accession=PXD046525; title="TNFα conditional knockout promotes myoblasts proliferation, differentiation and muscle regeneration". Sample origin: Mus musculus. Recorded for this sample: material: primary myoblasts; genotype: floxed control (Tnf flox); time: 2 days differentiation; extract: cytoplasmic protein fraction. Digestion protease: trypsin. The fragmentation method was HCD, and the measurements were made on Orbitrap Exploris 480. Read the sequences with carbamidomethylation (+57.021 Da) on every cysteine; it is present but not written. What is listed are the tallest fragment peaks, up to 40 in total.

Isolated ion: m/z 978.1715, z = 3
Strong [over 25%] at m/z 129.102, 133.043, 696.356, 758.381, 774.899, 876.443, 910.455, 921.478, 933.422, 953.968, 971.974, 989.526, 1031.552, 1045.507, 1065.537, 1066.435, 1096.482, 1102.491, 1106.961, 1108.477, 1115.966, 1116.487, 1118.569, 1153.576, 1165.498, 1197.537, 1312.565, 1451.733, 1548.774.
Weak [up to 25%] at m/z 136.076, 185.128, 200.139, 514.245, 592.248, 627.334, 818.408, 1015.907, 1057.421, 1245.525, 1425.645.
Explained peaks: {"921.478": "y9+", "1065.537": "y11+ +GS", "1451.733": "y15+", "1548.774": "y16+ +P", "774.899": "y16++", "818.408": "y17++ +S", "910.455": "y19++ +PS", "953.968": "y20++ +S", "1153.576": "y24++", "185.128": "b2+ +AL", "514.245": "b5+ +EEA", "627.334": "b6+ +L", "696.356": "b7-H2O+"}
Best hit: ALEEALSIQASPSSPPAAFGSPEGVGGHLR 0.90
Chemical formula: C128H202N36O43 | Matched intensity: 35% | Protein: TNFAIP3-interacting protein 1 (Tnip1, Q9WUU8) | Protein's organism: Mus musculus | Observed mass: 2931.493 Da | Order taken from the database: A1-L2, E3-A5, S7-A10, P12-S13, P16-F19, G20-S21, P22-R30